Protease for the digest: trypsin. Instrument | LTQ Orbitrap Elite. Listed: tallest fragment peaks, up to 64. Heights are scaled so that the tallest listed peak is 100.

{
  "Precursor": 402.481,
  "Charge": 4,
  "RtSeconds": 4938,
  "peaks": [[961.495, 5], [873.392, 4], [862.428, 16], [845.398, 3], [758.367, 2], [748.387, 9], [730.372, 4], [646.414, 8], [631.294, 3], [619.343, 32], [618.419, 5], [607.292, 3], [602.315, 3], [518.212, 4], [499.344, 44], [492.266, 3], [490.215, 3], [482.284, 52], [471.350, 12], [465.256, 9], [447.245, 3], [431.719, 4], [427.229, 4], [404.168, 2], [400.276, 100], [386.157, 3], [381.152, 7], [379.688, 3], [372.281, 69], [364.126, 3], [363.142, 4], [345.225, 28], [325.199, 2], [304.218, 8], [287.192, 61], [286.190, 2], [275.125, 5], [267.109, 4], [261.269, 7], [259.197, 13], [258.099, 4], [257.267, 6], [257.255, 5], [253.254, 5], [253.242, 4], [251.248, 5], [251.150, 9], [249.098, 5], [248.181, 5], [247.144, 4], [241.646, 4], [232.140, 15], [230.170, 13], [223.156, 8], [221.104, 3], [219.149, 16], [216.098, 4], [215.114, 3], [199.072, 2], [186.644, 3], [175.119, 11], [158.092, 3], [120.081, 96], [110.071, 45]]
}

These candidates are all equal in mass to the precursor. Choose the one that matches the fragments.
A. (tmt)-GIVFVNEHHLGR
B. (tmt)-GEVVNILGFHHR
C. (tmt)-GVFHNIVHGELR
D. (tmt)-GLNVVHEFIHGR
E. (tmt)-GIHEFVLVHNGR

Candidate A.

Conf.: 99%
Ions assigned: 400.276 = b2; 120.081 = F immonium; 372.281 = a2; 287.192 = b1; 482.284 = y4; 110.071 = H immonium; 499.344 = b3; 619.343 = y5; 345.225 = y3; 862.428 = y7; 219.149 = int. VF-28; 232.140 = y2; 230.170 = intact tag; 259.197 = a1; 471.350 = a3; 175.119 = y1; 748.387 = y6; 465.256 = y4-17; 251.150 = int. HL; 223.156 = int. HL-28; 646.414 = b4; 381.152 = int. NEH; 961.495 = y8; 275.125 = int. HH; 249.098 = int. EH-18; 618.419 = a4; 730.372 = y6-18; 518.212 = int. NEHH; 241.646 = y4^2; 431.719 = y7^2; 247.144 = int. VF; 267.109 = int. EH; 363.142 = int. NEH-18; 602.315 = y5-17; 158.092 = y1-17; 215.114 = y2-17; 845.398 = y7-17; 386.157 = int. EHH-18; 404.168 = int. EHH